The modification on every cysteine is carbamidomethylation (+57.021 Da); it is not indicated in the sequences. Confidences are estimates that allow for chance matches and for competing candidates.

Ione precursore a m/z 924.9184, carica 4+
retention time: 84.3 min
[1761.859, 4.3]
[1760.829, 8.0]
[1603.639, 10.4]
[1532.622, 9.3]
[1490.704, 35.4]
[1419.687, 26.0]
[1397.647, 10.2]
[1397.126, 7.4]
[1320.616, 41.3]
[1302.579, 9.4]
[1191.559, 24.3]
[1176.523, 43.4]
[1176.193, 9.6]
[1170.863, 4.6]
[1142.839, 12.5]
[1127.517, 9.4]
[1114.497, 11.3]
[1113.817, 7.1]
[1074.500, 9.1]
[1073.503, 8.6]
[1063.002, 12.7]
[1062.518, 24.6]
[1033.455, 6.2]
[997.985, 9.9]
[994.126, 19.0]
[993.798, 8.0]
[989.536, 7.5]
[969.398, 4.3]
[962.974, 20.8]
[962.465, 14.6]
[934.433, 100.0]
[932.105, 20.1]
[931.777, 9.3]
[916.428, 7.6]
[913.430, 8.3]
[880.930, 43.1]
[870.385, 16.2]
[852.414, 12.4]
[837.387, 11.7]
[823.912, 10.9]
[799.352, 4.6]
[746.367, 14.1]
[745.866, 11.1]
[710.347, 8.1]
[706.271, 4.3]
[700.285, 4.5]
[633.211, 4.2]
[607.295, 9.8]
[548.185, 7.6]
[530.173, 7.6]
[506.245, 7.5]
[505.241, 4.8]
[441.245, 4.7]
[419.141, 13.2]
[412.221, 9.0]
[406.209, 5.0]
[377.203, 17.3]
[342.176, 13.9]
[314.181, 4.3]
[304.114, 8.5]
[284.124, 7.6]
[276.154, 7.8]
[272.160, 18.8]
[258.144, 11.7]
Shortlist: {"AVTSDDEWGPEKEEEAYGGGVAVEEKPTETETEK": "high, 99%"}
Molecular formula: C157H238N38O65
Calculated mass: 3695.6486 Da
Mass error: -1.1 ppm
Matched intensity: 70%
Cleavages seen: 20 of 33
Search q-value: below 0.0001
Protein match: Plastid lipid-associated protein/fibrillin conserved domain-containing protein (LOC100800029, I1KZW8)
Residues: 54-87
Taxon: Glycine max
Observed mass: 3695.644 Da
Order taken from the database: A1-V2, S4-E7, G9-E15, G20-V21, T28-E29, E33-K34
Ions assigned: {"934.433": "y8", "880.930": "y17^2", "1320.616": "y11", "1490.704": "y13", "1419.687": "y12", "1062.518": "y9", "1191.559": "y10", "962.974": "y18^2 M+1", "932.105": "y26^3 M+1", "994.126": "y27^3 M+1", "272.160": "b3", "377.203": "y3", "962.465": "y18^2", "746.367": "y13^2 M+1", "419.141": "int. TSDD", "852.414": "y16^2", "258.144": "y2-H2O", "837.387": "y7", "745.866": "y13^2", "823.912": "y15^2", "997.985": "y19^2", "607.295": "y5", "1176.193": "y32^3", "931.777": "y26^3", "412.221": "int. GPEK", "304.114": "int. TSD", "710.347": "y12^2", "1760.829": "y17", "993.798": "y27^3", "276.154": "y2", "284.124": "int. GPE", "916.428": "y8-H2O", "506.245": "y4", "1397.126": "y26^2", "700.285": "b7-H2O"}

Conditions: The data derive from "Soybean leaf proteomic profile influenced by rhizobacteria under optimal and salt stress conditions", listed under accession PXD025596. Species sampled: Glycine max. Sample details: material: leaf; setting: growth chamber, vermiculite; time: 28 days after planting. Digestion protease: trypsin. Instrument: Q Exactive HF.